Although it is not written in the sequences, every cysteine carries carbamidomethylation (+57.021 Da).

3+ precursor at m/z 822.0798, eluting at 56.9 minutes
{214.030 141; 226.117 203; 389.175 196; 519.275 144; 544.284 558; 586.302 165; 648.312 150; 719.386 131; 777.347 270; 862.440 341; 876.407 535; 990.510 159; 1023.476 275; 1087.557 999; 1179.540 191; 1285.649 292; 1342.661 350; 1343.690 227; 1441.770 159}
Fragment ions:
| m/z | ion |
|---|---|
| 519.275 | y5 |
| 648.312 | y6 +E |
| 862.440 | y8 +TI |
| 990.510 | y9 +Q |
| 1087.557 | y10 +P |
| 544.284 | y10^2+ |
| 1285.649 | y12 +PT |
| 1342.661 | y13 +G |
| 1441.770 | y14 +V |
| 777.347 | b7 |
| 389.175 | b7^2+ |
| 876.407 | b8 +V |
| 1023.476 | b9 +F |
| 586.302 | y11-NH3^2+ |
| 226.117 | internal PQ |
Top hit: KVEESGM(ox)VFVGPTPQTIESLGDK (0.90)
Modified residues: oxidation on M7
Formula: C107H174N26O38S
Calculated mass: 2463.2203 Da
Error: -1.1 ppm
Bond coverage: 10 of 22
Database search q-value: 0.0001
Protein: Pyruvate carboxylase (ASPBRDRAFT_127560, A0A1L9UI34)
Taxon: Aspergillus brasiliensis
Residues whose order the peaks leave open: K1-M7, P12-T13, T16-I17, S19-K23

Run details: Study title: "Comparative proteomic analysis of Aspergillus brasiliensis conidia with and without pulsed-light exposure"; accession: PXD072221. The sample material stems from Aspergillus brasiliensis CBS 101740. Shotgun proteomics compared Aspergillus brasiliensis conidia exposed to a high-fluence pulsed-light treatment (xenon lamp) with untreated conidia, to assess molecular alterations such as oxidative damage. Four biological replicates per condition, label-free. Conditions of this sample: strain: CBS 101740; material: conidia; treatment: untreated control; dose: 0 J/cm2. Cleavage enzyme: trypsin. MS instrument: Q Exactive HF.